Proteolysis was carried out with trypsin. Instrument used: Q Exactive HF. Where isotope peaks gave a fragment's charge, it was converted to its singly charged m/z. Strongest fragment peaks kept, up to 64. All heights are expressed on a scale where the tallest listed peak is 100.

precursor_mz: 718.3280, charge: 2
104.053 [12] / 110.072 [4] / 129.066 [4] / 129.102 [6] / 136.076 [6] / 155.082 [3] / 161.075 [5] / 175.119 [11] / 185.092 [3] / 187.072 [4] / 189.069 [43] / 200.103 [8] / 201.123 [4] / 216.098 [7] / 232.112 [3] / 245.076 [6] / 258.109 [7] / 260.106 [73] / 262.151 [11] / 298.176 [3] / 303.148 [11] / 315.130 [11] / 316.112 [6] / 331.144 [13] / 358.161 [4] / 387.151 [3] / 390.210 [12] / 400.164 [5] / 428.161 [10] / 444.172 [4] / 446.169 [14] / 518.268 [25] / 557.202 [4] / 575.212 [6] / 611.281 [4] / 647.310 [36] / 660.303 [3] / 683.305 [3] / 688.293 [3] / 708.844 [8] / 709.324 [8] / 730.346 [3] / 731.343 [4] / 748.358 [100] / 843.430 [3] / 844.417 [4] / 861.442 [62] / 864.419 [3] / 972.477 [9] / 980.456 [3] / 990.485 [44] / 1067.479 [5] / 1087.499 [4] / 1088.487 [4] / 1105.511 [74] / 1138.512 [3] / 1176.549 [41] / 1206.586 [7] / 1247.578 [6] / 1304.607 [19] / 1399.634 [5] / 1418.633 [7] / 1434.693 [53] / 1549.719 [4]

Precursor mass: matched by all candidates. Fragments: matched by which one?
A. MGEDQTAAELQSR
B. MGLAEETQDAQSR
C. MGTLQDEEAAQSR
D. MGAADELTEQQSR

Answer: D

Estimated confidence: 0.99
Marked peaks: 104.05 immonium M | 129.07 int. GA | 161.08 a2 | 175.12 y1 | 187.07 int. AD | 189.07 b2 | 200.10 int. GAA | 216.10 int. QS | 232.11 a3 | 245.08 int. DE | 258.11 int. EQ | 260.11 b3 | 262.15 y2 | 303.15 a4 | 315.13 int. GAAD | 316.11 int. ADE | 331.14 b4 | 358.16 int. DEL | 387.15 int. AADE | 390.21 y3 | 428.16 b5-H2O | 446.17 b5 | 518.27 y4 | 557.20 b6-H2O | 575.21 b6 | 647.31 y5 | 660.30 a7 | 688.29 b7 | 709.32 precursor-H2O++ | 730.35 y6-H2O | 748.36 y6 | 843.43 y7-H2O | 844.42 y7-NH3 | 861.44 y7 | 972.48 y8-H2O | 990.49 y8 | 1087.50 y9-H2O | 1088.49 y9-NH3 | 1105.51 y9 | 1176.55 y10 | 1247.58 y11 | 1304.61 y12